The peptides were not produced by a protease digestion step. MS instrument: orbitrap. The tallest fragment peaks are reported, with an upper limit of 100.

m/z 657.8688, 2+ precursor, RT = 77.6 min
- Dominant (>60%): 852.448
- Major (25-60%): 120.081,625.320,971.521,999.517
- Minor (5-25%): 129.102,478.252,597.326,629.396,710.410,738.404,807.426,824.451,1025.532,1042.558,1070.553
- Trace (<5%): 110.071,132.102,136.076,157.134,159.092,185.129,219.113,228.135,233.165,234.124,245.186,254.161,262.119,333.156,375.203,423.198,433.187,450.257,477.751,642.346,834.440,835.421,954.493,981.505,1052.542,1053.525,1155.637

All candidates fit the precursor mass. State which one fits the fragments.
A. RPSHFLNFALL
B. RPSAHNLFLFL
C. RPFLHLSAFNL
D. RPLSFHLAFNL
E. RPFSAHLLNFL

Chosen: A (RPSHFLNFALL). Series b and y, matched ions: 9 for A, 2 for B, 2 for C, 3 for D and 2 for E.

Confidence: high
Annotation: 110.071 -> imm(H) | 120.081 -> imm(F) | 132.102 -> y(1) | 157.134 -> internal AL-CO | 185.129 -> internal AL | 219.113 -> internal FA | 228.135 -> internal LN | 234.124 -> internal NF-CO | 245.186 -> y(2) | 254.161 -> b(2) | 262.119 -> internal NF | 333.156 -> internal NFA | 375.203 -> internal FLN | 450.257 -> a(4) | 478.252 -> b(4) | 597.326 -> a(5) | 625.320 -> b(5) | 710.410 -> a(6) | 738.404 -> b(6) | 824.451 -> a(7) | 834.440 -> b(7)-H2O | 835.421 -> b(7)-NH3 | 852.448 -> b(7) | 971.521 -> a(8) | 981.505 -> b(8)-H2O | 999.517 -> b(8) | 1042.558 -> a(9) | 1052.542 -> b(9)-H2O | 1053.525 -> b(9)-NH3 | 1070.553 -> b(9)